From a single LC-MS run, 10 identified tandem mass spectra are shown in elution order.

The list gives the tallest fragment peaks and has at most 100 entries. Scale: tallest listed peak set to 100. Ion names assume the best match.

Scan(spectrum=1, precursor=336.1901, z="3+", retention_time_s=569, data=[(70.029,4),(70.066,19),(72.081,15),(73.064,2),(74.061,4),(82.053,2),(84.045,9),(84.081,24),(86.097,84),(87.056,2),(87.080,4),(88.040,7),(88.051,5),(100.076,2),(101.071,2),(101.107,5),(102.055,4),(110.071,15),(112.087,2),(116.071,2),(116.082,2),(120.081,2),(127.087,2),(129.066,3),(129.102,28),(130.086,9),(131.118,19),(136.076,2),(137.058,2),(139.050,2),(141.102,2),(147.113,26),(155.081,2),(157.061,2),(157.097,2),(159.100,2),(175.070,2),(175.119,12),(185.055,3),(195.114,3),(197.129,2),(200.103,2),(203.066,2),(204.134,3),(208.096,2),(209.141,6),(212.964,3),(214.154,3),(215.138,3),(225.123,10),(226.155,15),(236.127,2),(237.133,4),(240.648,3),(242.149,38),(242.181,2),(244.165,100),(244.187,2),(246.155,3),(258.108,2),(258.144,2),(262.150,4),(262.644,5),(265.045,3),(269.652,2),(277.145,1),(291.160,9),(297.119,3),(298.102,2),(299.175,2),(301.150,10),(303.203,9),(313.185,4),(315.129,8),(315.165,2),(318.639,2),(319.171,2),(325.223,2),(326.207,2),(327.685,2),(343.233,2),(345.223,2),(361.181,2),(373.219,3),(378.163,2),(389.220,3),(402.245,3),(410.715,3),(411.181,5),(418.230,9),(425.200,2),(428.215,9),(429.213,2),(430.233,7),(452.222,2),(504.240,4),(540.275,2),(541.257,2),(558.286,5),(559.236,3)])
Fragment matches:
72.08	immonium V
74.06	y1 2+
84.08	immonium K-NH3
88.04	immonium D
101.11	immonium K
120.08	immonium F
129.10	a2
130.09	y1-NH3
147.11	y1
157.10	b2
197.13	y3 2+
240.65	y4 2+
313.19	b4
428.22	b5
Peptide matches:
1) VGGVDVSFVK - 90%
Theoretical neutral mass: 1005.5495 Da | Residues whose order the peaks leave open: V1-G2, G3-V4, F8-V9

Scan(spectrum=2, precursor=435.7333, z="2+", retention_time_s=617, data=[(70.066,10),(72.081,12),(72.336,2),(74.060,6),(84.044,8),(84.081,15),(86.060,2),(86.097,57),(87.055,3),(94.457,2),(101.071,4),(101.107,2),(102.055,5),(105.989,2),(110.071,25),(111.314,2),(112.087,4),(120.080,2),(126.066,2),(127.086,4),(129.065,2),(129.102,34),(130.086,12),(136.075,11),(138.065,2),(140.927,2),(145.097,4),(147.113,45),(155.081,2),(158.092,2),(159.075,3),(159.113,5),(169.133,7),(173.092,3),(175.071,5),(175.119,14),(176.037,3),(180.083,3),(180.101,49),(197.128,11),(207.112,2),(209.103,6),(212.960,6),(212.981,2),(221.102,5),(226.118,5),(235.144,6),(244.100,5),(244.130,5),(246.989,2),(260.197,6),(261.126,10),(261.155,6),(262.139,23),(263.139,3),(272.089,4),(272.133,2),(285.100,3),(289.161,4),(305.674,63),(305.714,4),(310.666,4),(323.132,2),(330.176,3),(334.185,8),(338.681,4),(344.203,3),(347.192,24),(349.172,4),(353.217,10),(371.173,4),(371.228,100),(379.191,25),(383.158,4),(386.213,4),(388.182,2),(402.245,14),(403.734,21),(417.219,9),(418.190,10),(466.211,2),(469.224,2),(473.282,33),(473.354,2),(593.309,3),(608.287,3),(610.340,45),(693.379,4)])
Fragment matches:
86.10	immonium L/I
87.06	immonium N
110.07	immonium H
112.09	immonium R-NH3
158.09	y1-NH3
175.12	y1
197.13	b2-CH4SO
261.13	b2
272.13	y2-NH3
289.16	y2
305.67	y5 2+
334.19	b3-CH4SO
347.19	y6-CH4SO 2+
379.19	y6 2+
402.25	y3
403.73	precursor-CH4SO 2+
469.22	b4
473.28	y4
593.31	y5-NH3
610.34	y5
693.38	y6-CH4SO
Peptide matches:
1) IM[Oxidation]HAINR - 99%
Theoretical neutral mass: 869.4542 Da | Residues whose order the peaks leave open: none

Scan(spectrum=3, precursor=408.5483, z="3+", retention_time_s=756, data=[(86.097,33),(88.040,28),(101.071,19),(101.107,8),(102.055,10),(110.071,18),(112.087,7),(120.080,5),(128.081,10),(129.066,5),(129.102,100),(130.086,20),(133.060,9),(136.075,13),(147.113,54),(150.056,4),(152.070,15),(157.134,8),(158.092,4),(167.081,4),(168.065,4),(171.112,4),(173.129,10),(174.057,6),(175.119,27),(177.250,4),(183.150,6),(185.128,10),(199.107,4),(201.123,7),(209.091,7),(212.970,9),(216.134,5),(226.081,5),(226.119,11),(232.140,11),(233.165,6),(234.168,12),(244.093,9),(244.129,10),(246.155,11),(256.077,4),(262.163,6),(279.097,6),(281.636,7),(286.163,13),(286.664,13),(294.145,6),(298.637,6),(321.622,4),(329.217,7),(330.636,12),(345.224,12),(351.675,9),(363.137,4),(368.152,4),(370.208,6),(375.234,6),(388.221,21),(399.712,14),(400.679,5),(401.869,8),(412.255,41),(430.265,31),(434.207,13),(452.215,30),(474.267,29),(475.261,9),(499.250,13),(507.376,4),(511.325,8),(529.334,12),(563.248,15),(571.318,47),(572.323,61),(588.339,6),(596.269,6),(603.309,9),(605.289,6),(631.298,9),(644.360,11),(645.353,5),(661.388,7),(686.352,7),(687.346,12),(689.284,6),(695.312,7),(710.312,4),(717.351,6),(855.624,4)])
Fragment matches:
86.10	immonium L/I
88.04	immonium D
101.07	immonium Q
101.11	a1
129.10	y1-H2O
130.09	y1-NH3
147.11	y1
199.11	b2-NH3
216.13	b2
281.64	y5-H2O 2+
294.15	y2
329.22	b3
388.22	y4-CH4SO
412.26	b4-H2O
430.27	b4
434.21	y4-H2O
452.22	y4
511.33	b5-H2O
529.33	b5
563.25	y5-NH3
644.36	b6
Peptide matches:
1) KSLTVDQGTM[Oxidation]K - 99%
Theoretical neutral mass: 1222.6227 Da | Residues whose order the peaks leave open: K1-S2, G8-T9

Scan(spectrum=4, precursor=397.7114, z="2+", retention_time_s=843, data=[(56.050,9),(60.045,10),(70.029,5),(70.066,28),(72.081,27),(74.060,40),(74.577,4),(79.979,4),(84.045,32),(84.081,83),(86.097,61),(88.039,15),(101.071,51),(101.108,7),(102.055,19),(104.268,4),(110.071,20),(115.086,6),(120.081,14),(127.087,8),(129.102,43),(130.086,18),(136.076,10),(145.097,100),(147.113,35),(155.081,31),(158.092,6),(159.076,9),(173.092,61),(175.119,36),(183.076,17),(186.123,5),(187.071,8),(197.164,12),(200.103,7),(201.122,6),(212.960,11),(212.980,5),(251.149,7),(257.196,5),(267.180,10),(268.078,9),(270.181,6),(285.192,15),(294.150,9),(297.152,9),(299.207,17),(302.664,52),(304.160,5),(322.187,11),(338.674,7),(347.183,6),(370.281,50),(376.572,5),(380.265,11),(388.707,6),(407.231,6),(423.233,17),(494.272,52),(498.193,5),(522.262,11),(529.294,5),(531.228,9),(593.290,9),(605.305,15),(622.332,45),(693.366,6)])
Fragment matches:
74.06	a1
84.05	immonium Q-NH3
101.07	immonium Q
120.08	immonium F
145.10	a2
155.08	b2-H2O
158.09	y1-NH3
173.09	b2
175.12	y1
302.66	y5-H2O 2+
322.19	y2
338.67	y6-NH3 2+
388.71	precursor-H2O 2+
423.23	y3
494.27	y4
605.31	y5-NH3
622.33	y5
693.37	y6
Peptide matches:
1) TAQATFR - 99%
Theoretical neutral mass: 793.4083 Da | Residues whose order the peaks leave open: none

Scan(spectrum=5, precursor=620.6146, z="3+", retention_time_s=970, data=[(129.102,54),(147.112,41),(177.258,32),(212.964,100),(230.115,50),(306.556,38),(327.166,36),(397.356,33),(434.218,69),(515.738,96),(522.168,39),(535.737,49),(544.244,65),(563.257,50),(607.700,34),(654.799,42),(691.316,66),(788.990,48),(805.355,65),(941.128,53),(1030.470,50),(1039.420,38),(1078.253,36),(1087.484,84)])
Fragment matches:
230.12	b2
434.22	y3
515.74	y8 2+
535.74	y9-NH3 2+
544.24	y9 2+
563.26	y4
691.32	y5
805.36	y6
1030.47	y8
1087.48	y9
Peptide matches:
1) TQESAQQGPQNQEMQR - 90%
Theoretical neutral mass: 1858.8228 Da | Residues whose order the peaks leave open: T1-Q2, E3-Q7, P9-Q10, M14-R16

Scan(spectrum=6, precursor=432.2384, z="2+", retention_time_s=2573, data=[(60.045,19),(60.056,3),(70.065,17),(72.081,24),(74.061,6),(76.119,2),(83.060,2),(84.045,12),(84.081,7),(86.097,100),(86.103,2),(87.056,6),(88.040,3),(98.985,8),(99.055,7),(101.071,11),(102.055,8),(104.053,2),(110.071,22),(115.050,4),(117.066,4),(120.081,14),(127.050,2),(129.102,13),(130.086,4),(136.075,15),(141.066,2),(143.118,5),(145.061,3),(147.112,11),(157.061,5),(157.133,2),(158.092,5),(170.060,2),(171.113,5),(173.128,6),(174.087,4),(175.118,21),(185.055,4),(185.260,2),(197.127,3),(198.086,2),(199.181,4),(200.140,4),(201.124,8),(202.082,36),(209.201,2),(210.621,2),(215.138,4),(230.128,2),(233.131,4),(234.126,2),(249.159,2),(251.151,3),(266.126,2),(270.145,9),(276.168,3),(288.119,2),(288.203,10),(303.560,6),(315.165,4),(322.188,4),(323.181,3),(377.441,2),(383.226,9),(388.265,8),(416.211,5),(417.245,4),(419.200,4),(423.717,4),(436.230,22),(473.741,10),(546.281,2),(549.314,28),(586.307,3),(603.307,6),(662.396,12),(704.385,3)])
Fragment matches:
60.05	a1
86.10	immonium L/I
87.06	immonium N
120.08	immonium F
158.09	y1-NH3
174.09	a2
175.12	y1
185.06	b2-NH3
202.08	b2
315.17	b3
322.19	y2
419.20	y3-NH3
436.23	y3
549.31	y4
662.40	y5
Peptide matches:
1) SNIINFR - 99%
Theoretical neutral mass: 862.4661 Da | Residues whose order the peaks leave open: S1-N2

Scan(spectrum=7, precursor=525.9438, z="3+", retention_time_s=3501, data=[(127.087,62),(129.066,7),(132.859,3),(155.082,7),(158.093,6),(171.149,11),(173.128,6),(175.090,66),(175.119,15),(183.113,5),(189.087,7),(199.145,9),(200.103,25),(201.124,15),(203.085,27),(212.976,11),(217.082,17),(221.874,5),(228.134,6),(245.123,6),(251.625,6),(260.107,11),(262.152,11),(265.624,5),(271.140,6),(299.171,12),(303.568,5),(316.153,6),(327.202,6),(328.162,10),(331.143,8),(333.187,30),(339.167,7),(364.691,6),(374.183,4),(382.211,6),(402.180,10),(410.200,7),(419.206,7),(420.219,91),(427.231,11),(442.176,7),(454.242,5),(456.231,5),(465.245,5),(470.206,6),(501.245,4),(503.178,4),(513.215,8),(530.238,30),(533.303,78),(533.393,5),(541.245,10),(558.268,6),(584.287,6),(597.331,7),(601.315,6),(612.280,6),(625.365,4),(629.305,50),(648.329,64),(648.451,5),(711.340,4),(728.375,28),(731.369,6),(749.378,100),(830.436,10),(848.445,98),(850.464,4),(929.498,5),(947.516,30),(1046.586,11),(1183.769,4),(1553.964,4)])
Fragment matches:
129.07	int GA
158.09	y1-NH3
171.15	int VV-CO
173.13	int VT-CO
175.09	a2
175.12	y1
183.11	int VT-H2O
189.09	int TD-CO
199.15	int VV
200.10	int AQ
201.12	int VT
203.09	b2
217.08	int TD
228.13	int QV
245.12	y2-NH3
260.11	b3
262.15	y2
271.14	int AAQ
299.17	int AQV
316.15	y6-NH3 2+
327.20	int QVV
328.16	int GAAQ
331.14	b4
333.19	y3
374.18	a5
402.18	b5
420.22	y4
513.22	b6-NH3
530.24	b6
533.30	y5
601.32	a7
612.28	b7-NH3
629.31	b7
648.33	y6
728.38	b8
731.37	y7-H2O
749.38	y7
830.44	y8-H2O
848.45	y8
929.50	y9-H2O
947.52	y9
1046.59	y10
Peptide matches:
1) AMGAAQVVVTDLSASR - 99%
Theoretical neutral mass: 1574.8086 Da | Residues whose order the peaks leave open: A1-M2

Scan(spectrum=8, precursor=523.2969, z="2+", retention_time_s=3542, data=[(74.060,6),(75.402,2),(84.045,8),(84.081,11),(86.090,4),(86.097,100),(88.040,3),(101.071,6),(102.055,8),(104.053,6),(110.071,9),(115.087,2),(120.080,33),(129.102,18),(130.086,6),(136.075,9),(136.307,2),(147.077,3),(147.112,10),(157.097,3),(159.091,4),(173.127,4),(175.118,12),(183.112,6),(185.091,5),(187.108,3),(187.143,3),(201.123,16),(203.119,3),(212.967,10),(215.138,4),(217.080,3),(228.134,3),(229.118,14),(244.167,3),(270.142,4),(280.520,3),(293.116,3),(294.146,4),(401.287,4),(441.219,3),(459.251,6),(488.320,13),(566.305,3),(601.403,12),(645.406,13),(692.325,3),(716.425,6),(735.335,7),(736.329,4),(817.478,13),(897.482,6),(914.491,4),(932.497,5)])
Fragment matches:
74.06	immonium T
86.10	immonium L/I
88.04	immonium D
175.12	y1
201.12	a2
217.08	int DT
229.12	b2
401.29	y3
488.32	y4
601.40	y5
716.43	y6
817.48	y7
914.49	y8-H2O
932.50	y8
Peptide matches:
1) LDTDISLIR - 99%
Theoretical neutral mass: 1044.5815 Da | Residues whose order the peaks leave open: none

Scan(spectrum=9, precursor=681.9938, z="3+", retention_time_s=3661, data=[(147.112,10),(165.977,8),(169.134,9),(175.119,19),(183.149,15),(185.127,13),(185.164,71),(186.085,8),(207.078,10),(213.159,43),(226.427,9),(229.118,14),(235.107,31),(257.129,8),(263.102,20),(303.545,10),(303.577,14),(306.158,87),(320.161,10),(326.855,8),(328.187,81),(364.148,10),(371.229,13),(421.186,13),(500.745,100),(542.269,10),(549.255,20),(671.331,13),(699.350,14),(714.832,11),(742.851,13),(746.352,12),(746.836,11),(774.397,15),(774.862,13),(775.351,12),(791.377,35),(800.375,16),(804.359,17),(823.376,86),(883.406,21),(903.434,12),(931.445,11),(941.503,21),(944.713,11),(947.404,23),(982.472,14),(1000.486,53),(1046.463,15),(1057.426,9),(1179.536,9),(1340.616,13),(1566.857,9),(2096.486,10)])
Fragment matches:
175.12	y1
185.16	a2
213.16	b2
229.12	int LD
306.16	y2
328.19	b3
421.19	y3
671.33	y5
742.85	y14-CH4SO 2+
746.35	y13 2+
746.84	b15-H2O 2+
774.86	y14 2+
791.38	y15-CH4SO 2+
800.38	y6
823.38	y15 2+
883.41	y7-CH4SO
947.40	y7
982.47	y8-CH4SO
1046.46	y8
Peptide matches:
1) VLDAPGGGSMLVM[Oxidation]EHLDMR - 99%
Theoretical neutral mass: 2042.9588 Da | Residues whose order the peaks leave open: V1-L2, G7-L11, H15-L16

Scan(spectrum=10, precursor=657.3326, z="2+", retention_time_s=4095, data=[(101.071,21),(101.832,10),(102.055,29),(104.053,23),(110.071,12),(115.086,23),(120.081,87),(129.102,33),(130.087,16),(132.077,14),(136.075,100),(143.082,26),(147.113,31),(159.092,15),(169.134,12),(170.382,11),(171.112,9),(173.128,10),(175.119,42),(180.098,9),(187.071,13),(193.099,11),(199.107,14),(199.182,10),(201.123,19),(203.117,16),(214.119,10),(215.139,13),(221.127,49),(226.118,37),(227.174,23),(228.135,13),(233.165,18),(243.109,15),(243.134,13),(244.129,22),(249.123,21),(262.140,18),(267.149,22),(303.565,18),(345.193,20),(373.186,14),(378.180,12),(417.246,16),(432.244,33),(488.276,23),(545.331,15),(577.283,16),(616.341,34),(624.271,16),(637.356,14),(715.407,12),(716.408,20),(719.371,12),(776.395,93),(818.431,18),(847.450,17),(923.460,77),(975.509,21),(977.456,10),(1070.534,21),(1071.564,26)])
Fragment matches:
115.09	a2
120.08	immonium F
129.10	y1-H2O
130.09	y1-NH3
143.08	b2
147.11	y1
226.12	b3-H2O
244.13	b3
262.14	y2
373.19	b4-H2O
432.24	y4
545.33	y5
577.28	b6-H2O
719.37	y6
776.40	y7
923.46	y8
1070.53	y9
Peptide matches:
1) AATFFGC[Propionamide]IGIDK - 99%
Theoretical neutral mass: 1312.6486 Da | Residues whose order the peaks leave open: G9-I10

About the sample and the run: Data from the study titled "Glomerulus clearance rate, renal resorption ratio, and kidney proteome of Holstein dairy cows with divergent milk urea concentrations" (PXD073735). The sample originates from Bos taurus. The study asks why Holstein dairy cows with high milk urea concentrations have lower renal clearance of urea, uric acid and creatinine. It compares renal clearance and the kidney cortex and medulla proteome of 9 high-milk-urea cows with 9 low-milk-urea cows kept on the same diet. Kidney cortex and medulla powder was lysed, separated by SDS-PAGE, and each lane cut into 10 slices for in-gel trypsin digestion. Peptides were run on EASY-nLC 1200 C18 nanoLC with a Q Exactive HF Orbitrap; slice data merged per animal. Recorded for this sample: strain: German Holstein; material: kidney cortex and medulla; medium: total mixed ration, 15% crude protein. The proteins underwent trypsin digestion. Mass spectrometer used: Q Exactive HF.